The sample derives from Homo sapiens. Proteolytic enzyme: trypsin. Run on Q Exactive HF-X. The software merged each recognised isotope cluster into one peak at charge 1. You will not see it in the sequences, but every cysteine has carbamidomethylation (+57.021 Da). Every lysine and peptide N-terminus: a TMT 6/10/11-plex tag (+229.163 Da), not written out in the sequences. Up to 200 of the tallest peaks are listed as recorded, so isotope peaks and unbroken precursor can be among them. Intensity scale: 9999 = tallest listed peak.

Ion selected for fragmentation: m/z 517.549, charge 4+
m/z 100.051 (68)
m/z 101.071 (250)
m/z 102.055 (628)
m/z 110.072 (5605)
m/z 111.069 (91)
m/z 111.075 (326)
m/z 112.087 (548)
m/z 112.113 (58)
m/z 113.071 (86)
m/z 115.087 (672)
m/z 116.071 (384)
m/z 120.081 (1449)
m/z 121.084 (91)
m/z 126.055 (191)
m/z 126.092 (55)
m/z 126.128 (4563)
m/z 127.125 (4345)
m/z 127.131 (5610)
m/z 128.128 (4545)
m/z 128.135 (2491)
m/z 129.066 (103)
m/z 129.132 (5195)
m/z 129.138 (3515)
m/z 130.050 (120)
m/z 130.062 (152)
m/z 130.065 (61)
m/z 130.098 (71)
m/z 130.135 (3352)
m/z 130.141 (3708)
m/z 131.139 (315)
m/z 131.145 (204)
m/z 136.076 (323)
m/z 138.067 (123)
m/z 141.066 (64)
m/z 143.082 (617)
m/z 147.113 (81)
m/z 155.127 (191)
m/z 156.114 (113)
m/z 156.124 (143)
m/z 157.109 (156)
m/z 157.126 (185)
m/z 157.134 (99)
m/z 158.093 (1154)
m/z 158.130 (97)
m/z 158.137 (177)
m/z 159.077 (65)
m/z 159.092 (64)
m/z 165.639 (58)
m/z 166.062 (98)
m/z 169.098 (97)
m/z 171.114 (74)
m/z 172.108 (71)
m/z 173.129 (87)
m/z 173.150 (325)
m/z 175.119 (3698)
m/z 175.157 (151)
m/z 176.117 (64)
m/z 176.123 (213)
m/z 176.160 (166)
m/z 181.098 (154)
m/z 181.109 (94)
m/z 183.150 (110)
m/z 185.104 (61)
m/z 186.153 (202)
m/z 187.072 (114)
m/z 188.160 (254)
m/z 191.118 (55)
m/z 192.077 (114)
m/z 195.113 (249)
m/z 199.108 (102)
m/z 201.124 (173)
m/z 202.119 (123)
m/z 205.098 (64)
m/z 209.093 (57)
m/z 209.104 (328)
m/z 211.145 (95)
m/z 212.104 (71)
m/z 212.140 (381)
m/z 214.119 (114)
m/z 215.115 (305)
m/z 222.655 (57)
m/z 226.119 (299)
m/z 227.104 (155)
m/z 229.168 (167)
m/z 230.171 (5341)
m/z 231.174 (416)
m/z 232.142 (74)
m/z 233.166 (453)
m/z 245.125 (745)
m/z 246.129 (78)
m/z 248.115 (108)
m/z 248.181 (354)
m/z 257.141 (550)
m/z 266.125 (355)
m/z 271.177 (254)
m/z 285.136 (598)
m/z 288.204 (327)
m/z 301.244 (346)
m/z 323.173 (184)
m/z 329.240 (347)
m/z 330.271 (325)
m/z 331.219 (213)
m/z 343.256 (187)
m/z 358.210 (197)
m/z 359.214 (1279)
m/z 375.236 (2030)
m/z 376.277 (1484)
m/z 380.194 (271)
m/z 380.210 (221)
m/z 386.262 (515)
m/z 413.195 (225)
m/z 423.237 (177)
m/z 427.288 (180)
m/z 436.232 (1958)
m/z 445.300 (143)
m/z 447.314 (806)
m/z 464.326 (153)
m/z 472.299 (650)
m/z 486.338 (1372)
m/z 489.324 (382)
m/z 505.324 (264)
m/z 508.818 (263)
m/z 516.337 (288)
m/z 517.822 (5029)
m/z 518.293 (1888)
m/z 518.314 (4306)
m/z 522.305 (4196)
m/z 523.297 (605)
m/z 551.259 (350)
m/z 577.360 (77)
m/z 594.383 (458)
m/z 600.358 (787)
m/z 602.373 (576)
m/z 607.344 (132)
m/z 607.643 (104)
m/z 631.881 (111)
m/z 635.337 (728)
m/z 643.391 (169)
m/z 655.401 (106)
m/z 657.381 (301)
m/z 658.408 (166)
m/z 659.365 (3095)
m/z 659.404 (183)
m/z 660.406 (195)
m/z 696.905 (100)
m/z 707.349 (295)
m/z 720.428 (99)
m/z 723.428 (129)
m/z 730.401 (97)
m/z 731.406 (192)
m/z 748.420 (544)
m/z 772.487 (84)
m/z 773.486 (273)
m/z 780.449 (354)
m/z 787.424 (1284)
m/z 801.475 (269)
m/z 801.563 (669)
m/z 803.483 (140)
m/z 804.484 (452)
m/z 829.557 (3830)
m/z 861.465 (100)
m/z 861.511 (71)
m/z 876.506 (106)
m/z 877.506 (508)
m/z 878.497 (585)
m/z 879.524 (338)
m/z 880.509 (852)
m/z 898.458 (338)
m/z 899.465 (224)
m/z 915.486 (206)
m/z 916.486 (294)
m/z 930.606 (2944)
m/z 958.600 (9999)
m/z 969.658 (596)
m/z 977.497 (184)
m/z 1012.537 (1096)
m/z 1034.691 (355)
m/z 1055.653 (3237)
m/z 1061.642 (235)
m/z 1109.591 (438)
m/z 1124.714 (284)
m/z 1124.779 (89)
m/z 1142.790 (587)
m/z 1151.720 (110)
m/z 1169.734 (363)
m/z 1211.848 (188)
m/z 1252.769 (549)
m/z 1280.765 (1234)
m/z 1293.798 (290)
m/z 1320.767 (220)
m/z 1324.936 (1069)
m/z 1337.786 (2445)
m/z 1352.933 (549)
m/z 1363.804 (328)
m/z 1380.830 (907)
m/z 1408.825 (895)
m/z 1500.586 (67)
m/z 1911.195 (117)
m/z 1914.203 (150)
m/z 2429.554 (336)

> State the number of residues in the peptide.
14 residues.

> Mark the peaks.
mz,ion
958.600,b4
127.131,tag reporter
110.072,Imm-H
230.171,tag ion
129.132,tag reporter
126.128,tag reporter
128.128,tag reporter
127.125,tag reporter
522.305,y4
829.557,b3
130.141,tag reporter
175.119,y1
129.138,tag reporter
130.135,tag reporter
1055.653,b5
659.365,y5
930.606,a4
128.135,tag reporter
1337.786,b8
375.236,y3
120.081,Imm-F
787.424,y7
359.214,b1
1280.765,b7
158.093,y1-17
1012.537,y9
1380.830,a9
1408.825,b9
245.125,y2-17
801.563,a3
472.299,b2
102.055,Imm-E
285.136,internal HF
257.141,internal HF-28
1252.769,a7
112.087,Imm-R-17
1109.591,y10
231.174,tag ion isotope
266.125,internal GAH
898.458,y8-17
209.104,internal AH
111.075,Imm-H isotope
131.139,tag reporter
226.119,internal PQ
380.194,internal PPQG
101.071,Imm-Q
195.113,internal PP
413.195,internal GAHF
899.465,y8-17 isotope
1320.767,b8-17
331.219,a1
176.123,y1 isotope
915.486,y8
131.145,tag reporter
358.210,y3-17
323.173,internal PPQ
201.124,internal LS
157.109,y1-18
227.104,internal EP
631.881,b7-18^2
129.066,internal GA
199.108,internal EP-28
730.401,y6
181.109,internal AH-28
121.084,Imm-F isotope
173.129,internal LS-28
246.129,y2-17 isotope
209.093,internal EP-18

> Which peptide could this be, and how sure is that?
- ELKEPPQGAHFLSR 98%

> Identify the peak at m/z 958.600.
m/z 958.600: b4, the first 4 residues (ELKE), charge 1+.